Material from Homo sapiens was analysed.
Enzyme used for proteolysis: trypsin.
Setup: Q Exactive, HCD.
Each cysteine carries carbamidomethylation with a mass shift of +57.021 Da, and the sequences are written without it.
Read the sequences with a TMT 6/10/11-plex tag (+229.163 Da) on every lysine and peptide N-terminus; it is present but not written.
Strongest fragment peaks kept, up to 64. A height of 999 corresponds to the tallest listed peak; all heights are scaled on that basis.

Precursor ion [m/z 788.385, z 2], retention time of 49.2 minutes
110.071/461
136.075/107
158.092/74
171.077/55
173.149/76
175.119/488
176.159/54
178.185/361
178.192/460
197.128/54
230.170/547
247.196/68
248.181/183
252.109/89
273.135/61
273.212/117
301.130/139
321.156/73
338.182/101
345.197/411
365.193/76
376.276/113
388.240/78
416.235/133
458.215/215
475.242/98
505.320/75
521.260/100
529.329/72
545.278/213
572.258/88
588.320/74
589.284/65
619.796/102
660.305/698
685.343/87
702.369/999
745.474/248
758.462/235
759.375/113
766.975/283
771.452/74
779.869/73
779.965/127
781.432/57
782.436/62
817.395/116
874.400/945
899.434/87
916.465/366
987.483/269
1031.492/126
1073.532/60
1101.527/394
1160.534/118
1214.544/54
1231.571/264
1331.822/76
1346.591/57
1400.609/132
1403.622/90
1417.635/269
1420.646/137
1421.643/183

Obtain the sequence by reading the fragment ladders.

Taking the precursor at m/z 788.385 with its charge of 2+, we get a neutral mass of 1574.755 Da.

Reading from the C-terminal end, the y series starts at water plus a proton (19.018):
y1 175.119: +156.101 = R
y2 338.182: +163.063 = Y
y3 475.242: +137.060 = H
y4 589.284: +114.042 = N
y5 702.369: +113.085 = L/I
y6 817.395: +115.026 = D
y7 916.465: +99.070 = V
y8 1031.492: +115.027 = D
y9 1160.534: +129.042 = E
y10 1231.571: +71.037 = A
Last y ion to whole peptide (MH+): 344.19 = D with the terminal +229.16

b-ion ladder, read starting at the N-terminus, from a single proton (1.007):
b1 345.197: +344.190 = D with the terminal +229.16
b2 416.235: +71.038 = A
b3 545.278: +129.043 = E
b4 660.305: +115.027 = D
b5 759.375: +99.070 = V
b6 874.400: +115.025 = D
b7 987.483: +113.083 = L/I
b8 1101.527: +114.044 = N
(MH+ - H2O) less the final b ion: 456.23 = unidentified residues

The peptide assignment is DAEDVDLNHYR, for which the calculated mass is 1574.753 Da. The ladders do not distinguish L from I.

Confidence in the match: confident
Fragment annotation: y1 = 175.119; y2 = 338.182; y3 = 475.242; y4 = 589.284; y5 = 702.369; y6 = 817.395; y7 = 916.465; y8 = 1031.492; y9 = 1160.534; y10 = 1231.571; b1 = 345.197; b2 = 416.235; b3 = 545.278; b4 = 660.305; b5 = 759.375; b6 = 874.400; b7 = 987.483; b8 = 1101.527; b9++ = 619.796; y1-NH3 = 158.092; y2-NH3 = 321.156; y3-NH3 = 458.215; y4-NH3 = 572.258; y5-NH3 = 685.343; y7-NH3 = 899.434; y10-NH3 = 1214.544; a2 = 388.240; a8 = 1073.532; parent-NH3++ = 779.869; internal NH = 252.109; internal HY-CO = 273.135; internal HY = 301.130; internal LNH = 365.193; imm H = 110.071; imm Y = 136.075; cleaved tag = 230.170